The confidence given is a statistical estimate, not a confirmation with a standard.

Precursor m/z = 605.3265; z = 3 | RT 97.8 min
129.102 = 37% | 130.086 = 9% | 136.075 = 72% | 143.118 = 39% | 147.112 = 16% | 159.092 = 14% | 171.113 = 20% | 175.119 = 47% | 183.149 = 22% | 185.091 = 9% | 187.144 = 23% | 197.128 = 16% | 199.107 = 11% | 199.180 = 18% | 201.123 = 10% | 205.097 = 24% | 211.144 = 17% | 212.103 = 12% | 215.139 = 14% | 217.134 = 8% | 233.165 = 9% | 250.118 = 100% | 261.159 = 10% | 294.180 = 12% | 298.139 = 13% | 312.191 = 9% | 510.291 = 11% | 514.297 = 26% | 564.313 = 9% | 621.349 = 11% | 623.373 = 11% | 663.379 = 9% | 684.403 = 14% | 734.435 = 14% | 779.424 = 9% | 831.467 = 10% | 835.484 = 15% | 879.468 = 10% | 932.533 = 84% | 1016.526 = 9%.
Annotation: 175.119 y1 +R, 564.313 y4 +FIE, 663.379 y5 +V, 205.097 b2 +GF
Best match: GFH[+57.0215]QVPFAPIVFIER
Certainty: 20%
Competing matches: [+57.0215]-GFHQVPFAPIVFIER 15%
The fragments leave the site open.
Neutral mass: 1812.958 Da

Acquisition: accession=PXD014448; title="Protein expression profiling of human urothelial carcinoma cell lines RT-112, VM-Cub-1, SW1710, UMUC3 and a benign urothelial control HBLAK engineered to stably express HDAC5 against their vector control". The biological source of the sample is Homo sapiens. Conditions of this sample: strain: UM-UC-3; material: cultured cells; genotype: empty vector control; health: urothelial carcinoma; medium: DMEM GlutaMAX with 10% fetal calf serum. Digestion of the proteins employed trypsin. Spectra from Q Exactive, fragmentation method HCD.